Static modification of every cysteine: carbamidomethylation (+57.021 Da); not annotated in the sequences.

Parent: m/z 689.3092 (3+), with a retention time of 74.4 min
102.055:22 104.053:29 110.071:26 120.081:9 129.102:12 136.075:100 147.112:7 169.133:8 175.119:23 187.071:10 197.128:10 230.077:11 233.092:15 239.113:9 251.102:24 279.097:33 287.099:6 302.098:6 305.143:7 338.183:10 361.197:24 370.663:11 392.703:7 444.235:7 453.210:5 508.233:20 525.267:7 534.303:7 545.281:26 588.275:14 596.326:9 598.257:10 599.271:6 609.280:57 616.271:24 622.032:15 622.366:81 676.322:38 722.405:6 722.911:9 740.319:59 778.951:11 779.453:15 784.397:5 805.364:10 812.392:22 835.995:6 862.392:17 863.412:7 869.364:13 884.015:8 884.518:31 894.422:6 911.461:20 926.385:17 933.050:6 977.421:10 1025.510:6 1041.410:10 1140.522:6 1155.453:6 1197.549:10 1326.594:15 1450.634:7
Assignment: YDVTHPVVNDGEMTM[Oxidation]WR
ID confidence: high
Modified residues: oxidation on M15; Calculated monoisotopic mass: 2064.9033 Da; Matched intensity: 72%; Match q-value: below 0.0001
Ions assigned: 102.055 -> imm(E); 104.053 -> imm(M); 110.071 -> imm(H); 136.075 -> imm(Y); 169.133 -> int. PV-CO; 175.119 -> y1+; 187.071 -> int. GE; 197.128 -> int. PV; 230.077 -> int. ND; 239.113 -> int. TH; 251.102 -> a2+; 279.097 -> b2+; 287.099 -> int. NDG; 302.098 -> int. DGE; 305.143 -> y4++; 338.183 -> int. VTH; 361.197 -> y2+; 370.663 -> y5++; 444.235 -> y3-CH4SO+; 453.210 -> int. DVTH; 508.233 -> y3+; 525.267 -> int. PVVND; 545.281 -> y4-CH4SO+; 588.275 -> a5+; 598.257 -> b5-H2O+; 609.280 -> y4+; 616.271 -> b5+; 676.322 -> y5-CH4SO+; 740.319 -> y5+; 784.397 -> a7+; 805.364 -> y6-CH4SO+; 812.392 -> b7+; 869.364 -> y6+; 911.461 -> b8+; 926.385 -> y7+; 1025.510 -> b9+; 1041.410 -> y8+; 1140.522 -> b10+; 1155.453 -> y9+; 1197.549 -> b11+; 1326.594 -> b12+; 1450.634 -> y12+

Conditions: Taxon: Marchantia polymorpha. Sample conditions: run type: fraction series; material: thallus with rhizoids; pooled conditions: Tak-1, Tak-2, Mpfer-1, Mpmri-1; extract: strong cation exchange fractionation; fraction: SCX fraction 8. The proteins were cleaved with trypsin. The instrument was Q Exactive Plus, and the fragmentation method was HCD.